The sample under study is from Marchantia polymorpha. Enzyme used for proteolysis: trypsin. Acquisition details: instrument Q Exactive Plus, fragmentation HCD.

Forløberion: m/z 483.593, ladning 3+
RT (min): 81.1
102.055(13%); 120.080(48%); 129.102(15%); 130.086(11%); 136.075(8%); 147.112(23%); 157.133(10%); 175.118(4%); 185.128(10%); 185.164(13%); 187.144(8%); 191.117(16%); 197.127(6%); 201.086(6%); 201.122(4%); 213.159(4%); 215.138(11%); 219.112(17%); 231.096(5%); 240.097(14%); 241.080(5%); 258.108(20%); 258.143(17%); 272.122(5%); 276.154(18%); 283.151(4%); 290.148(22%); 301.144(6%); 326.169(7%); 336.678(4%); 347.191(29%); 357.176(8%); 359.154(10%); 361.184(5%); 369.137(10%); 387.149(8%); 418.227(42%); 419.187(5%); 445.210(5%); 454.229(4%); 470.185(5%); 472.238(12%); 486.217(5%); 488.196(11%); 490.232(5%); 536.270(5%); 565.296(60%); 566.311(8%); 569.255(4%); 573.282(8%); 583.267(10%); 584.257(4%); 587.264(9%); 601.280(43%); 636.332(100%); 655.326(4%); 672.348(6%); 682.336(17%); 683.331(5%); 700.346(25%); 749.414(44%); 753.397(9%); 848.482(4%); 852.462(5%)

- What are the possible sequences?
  {"LTEQEVIAFAAEK": 0.99}

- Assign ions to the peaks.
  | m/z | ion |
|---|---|
| 147.112 | y1 |
| 276.154 | y2 |
| 347.191 | y3 |
| 418.227 | y4 |
| 565.296 | y5 |
| 283.151 | y5^2 |
| 636.332 | y6 |
| 749.414 | y7 |
| 848.482 | y8 |
| 215.138 | b2 |
| 472.238 | b4 |
| 601.280 | b5 |
| 700.346 | b6 |
| 129.102 | y1-H2O |
| 130.086 | y1-NH3 |
| 258.143 | y2-H2O |
| 197.127 | b2-H2O |
| 326.169 | b3-H2O |
| 454.229 | b4-H2O |
| 583.267 | b5-H2O |
| 584.257 | b5-NH3 |
| 682.336 | b6-H2O |
| 187.144 | a2 |
| 573.282 | a5 |
| 157.133 | int. IA-CO |
| 185.128 | int. IA |
| 185.164 | int. VI-CO |
| 191.117 | int. AF-CO |
| 201.086 | int. AE |
| 213.159 | int. VI |
| 219.112 | int. AF |
| 231.096 | int. TE |
| 240.097 | int. EQ-H2O |
| 258.108 | int. EQ |
| 272.122 | int. AAE |
| 290.148 | int. AFA |
| 357.176 | int. QEV |
| 359.154 | int. TEQ |
| 361.184 | int. AFAA |
| 369.137 | int. EQE-H2O |
| 387.149 | int. EQE |
| 419.187 | int. FAAE |
| 486.217 | int. EQEV |
| 488.196 | int. TEQE |
| 102.055 | imm(E) |
| 120.080 | imm(F) |

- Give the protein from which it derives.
  4-coumarate--CoA ligase (AXG93_1513s1030, A0A176W9L3), residues 501 to 513.

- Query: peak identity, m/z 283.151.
  m/z 283.151 is identified as y5^2, representing the last 5 residues (FAAEK), charge 2+.

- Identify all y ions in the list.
  y1, y2, y3, y4, y5, y6, y7 and y8.